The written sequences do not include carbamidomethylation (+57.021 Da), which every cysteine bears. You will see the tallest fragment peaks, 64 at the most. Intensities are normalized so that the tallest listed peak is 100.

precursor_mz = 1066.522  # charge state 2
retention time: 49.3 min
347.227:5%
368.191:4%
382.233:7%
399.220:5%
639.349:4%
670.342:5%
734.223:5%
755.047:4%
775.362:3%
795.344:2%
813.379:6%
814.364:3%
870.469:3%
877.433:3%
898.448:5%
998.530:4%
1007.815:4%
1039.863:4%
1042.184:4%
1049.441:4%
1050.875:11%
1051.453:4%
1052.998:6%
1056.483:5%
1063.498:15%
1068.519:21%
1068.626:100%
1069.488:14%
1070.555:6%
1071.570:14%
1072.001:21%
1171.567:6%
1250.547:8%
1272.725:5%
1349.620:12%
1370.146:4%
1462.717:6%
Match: LEEQGILVDEEQECLLSK [90%]
Modifications: only the fixed ones; Molecular formula: C90H150N22O35S; Calculated monoisotopic mass: 2131.0355 Da; Share of listed intensity explained: 12%; Bonds covered: 5 of 17; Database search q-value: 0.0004; Protein's organism: Arabidopsis thaliana; Neutral mass: 2131.029 Da
Explained peaks:
ion	m/z
y3+	347.227
b6+	670.342
y7+	877.433
y10+	1250.547
y11+	1349.620
y12+	1462.717

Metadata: The sample comes from Arabidopsis thaliana. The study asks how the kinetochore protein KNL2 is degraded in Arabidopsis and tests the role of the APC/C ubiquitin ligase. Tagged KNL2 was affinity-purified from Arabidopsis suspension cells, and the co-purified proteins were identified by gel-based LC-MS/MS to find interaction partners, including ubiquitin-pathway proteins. Recorded for this sample: extract: IgG bead affinity purification, in-gel tryptic digest. The proteins were cleaved with trypsin. Tandem mass spectra were obtained on maXis.